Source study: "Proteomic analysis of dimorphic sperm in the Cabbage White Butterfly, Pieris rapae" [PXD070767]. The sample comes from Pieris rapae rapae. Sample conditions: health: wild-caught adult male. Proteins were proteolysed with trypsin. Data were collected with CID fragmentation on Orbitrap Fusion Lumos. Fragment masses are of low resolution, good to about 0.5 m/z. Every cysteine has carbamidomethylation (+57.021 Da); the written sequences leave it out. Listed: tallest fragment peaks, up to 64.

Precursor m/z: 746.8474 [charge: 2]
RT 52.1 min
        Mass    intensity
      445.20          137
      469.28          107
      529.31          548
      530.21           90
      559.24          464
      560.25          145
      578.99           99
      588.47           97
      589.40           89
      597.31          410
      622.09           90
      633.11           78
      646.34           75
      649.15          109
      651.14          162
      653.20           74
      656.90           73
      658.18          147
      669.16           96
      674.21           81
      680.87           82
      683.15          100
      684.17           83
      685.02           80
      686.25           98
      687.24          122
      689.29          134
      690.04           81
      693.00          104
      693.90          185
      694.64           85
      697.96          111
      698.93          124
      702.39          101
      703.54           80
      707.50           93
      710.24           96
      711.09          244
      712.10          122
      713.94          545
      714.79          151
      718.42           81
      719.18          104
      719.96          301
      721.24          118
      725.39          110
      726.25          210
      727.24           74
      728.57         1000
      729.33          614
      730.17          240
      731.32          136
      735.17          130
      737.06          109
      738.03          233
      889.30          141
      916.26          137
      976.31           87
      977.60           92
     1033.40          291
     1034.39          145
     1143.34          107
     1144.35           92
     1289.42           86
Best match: EGICGSCAVNLQGK
Certainty: confident
Modified residues: only the fixed ones
Molecular formula: C59H101N19O22S2
Calculated mass: 1491.6810 Da
Explained intensity: 32%
Cleavages seen: 9 of 13
Neutral mass: 1491.680 Da
Order not fixed by the main ion series: E1-I3, L11-Q12, G13-K14
Identified fragments:
y4	445.20
y5	559.24
y5 13C	560.25
y11^2+	597.31
y6	658.18
y7	729.33
y7 13C	730.17
precursor-H2O^2+	738.03
y8	889.30
b9-H2O	916.26
y9	976.31
y10	1033.40
y10 13C	1034.39
b11-H2O	1143.34
b12	1289.42